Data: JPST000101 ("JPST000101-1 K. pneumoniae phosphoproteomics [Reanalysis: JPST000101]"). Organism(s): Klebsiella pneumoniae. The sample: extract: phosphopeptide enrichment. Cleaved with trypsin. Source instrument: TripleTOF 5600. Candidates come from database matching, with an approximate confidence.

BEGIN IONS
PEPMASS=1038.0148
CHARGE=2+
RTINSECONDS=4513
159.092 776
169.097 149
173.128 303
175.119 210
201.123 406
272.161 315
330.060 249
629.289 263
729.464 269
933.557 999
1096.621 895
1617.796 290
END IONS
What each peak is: 175.12 is y(1), 729.46 is y(6), 933.56 is y(8), 1096.62 is y(9), 1617.80 is y(13), 201.12 is b(2), 272.16 is b(3), 173.13 is a(2), 159.09 is imm. W
Interpretation: TVAWYDNEYGFVTQLIR
Est. probability: 0.90
PTMs: none
Formula: C97H139N23O28
Calculated mass: 2074.0160 Da
Error: -0.5 ppm
Share of listed intensity explained: 87%